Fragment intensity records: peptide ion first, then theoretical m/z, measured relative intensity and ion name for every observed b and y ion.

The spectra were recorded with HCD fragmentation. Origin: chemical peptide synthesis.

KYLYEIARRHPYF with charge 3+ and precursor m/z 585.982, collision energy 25
814.423 = 1000 [y_12++]
732.891 = 513 [y_11++]
676.349 = 148 [y_10++]
530.296 = 87 [y_8++]
292.166 = 52 [b_2]
594.817 = 31 [y_9++]
405.250 = 20 [b_3]
426.202 = 16 [y_3]
166.086 = 16 [y_1]
597.343 = 16 [b_9++]
665.873 = 15 [b_10++]
697.356 = 13 [b_5]
568.313 = 10 [b_4]
473.754 = 6 [y_7++]
563.261 = 6 [y_4]
329.150 = 4 [y_2]

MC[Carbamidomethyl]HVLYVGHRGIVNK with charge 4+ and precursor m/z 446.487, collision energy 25
440.759 = 1000 [y_8++]
571.825 = 877 [y_10++]
551.300 = 843 [y_14+++]
490.293 = 681 [y_9++]
528.206 = 295 [b_4]
429.137 = 273 [b_3]
641.290 = 233 [b_5]
628.367 = 219 [y_11++]
497.956 = 191 [y_13+++]
147.113 = 141 [y_1]
804.353 = 129 [b_6]
677.901 = 115 [y_12++]
327.198 = 96 [y_9+++]
261.156 = 89 [y_2]
412.248 = 79 [y_7++]
321.149 = 75 [b_5++]
360.224 = 74 [y_3]
381.552 = 70 [y_10+++]
880.511 = 47 [y_8]
419.247 = 36 [y_11+++]
402.680 = 32 [b_6++]
292.078 = 31 [b_2]
294.175 = 31 [y_8+++]
264.607 = 29 [b_4++]
712.358 = 18 [b_12++]
452.270 = 17 [y_12+++]
761.892 = 15 [b_13++]
508.264 = 15 [b_13+++]
549.255 = 14 [b_9++]
275.168 = 12 [y_7+++]
746.431 = 10 [y_13++]
530.330 = 10 [y_5]
215.072 = 9 [b_3++]
452.214 = 9 [b_7++]
131.081 = 7 [y_2++]

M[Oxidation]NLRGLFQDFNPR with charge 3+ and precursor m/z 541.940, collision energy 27
648.310 = 1000 [y_5]
533.283 = 516 [y_4]
701.376 = 502 [b_6]
776.369 = 478 [y_6]
848.445 = 321 [b_7]
681.867 = 242 [y_11++]
272.172 = 238 [y_2]
386.215 = 221 [y_3]
738.889 = 184 [y_12++]
625.325 = 130 [y_10++]
923.437 = 112 [y_7]
351.192 = 109 [b_6++]
546.269 = 103 [b_9++]
424.726 = 97 [b_7++]
262.086 = 88 [b_2]
462.222 = 85 [y_7++]
488.755 = 76 [b_8++]
588.292 = 66 [b_5]
175.119 = 48 [y_1]
1091.530 = 46 [b_9]
388.688 = 46 [y_6++]
531.271 = 40 [b_4]
267.145 = 39 [y_4++]
375.170 = 29 [b_3]
976.503 = 27 [b_8]
294.650 = 26 [b_5++]
266.139 = 19 [b_4++]
547.275 = 18 [y_9++]
324.659 = 13 [y_5++]
1093.542 = 11 [y_9]

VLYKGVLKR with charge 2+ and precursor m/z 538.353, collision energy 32
572.388 = 1000 [y_5]
863.546 = 894 [y_7]
432.277 = 804 [y_7++]
700.483 = 563 [y_6]
213.160 = 474 [b_2]
488.819 = 458 [y_8++]
175.119 = 306 [y_1]
350.745 = 192 [y_6++]
515.366 = 93 [y_4]
976.630 = 72 [y_8]
561.340 = 62 [b_5]
416.298 = 61 [y_3]
901.587 = 45 [b_8]
660.408 = 44 [b_6]
376.223 = 38 [b_3]
773.492 = 34 [b_7]
303.214 = 28 [y_2]

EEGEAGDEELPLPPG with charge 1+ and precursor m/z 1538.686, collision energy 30
270.145 = 1000 [y_3]
688.242 = 185 [b_7]
1059.411 = 175 [b_10]
946.327 = 171 [b_9]
173.092 = 153 [y_2]
1156.464 = 137 [b_11]
817.285 = 123 [b_8]
259.092 = 104 [b_2]

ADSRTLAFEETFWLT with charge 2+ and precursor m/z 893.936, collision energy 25
1368.643 = 1000 [b_12]
777.865 = 873 [b_13++]
834.407 = 530 [b_14++]
233.150 = 324 [y_2]
1554.722 = 292 [b_13]
1221.575 = 280 [b_11]
684.825 = 264 [b_12++]
611.291 = 253 [b_11++]
862.442 = 244 [b_8]
419.229 = 219 [y_3]
715.373 = 203 [b_7]
1120.527 = 179 [b_10]
991.484 = 169 [b_9]
644.336 = 138 [b_6]
560.767 = 66 [b_10++]
566.297 = 46 [y_4]
667.345 = 39 [y_5]
430.204 = 34 [b_4]
531.252 = 29 [b_5]
925.430 = 27 [y_7]
496.246 = 22 [b_9++]
796.388 = 21 [y_6]
1072.499 = 21 [y_8]
120.066 = 14 [y_1]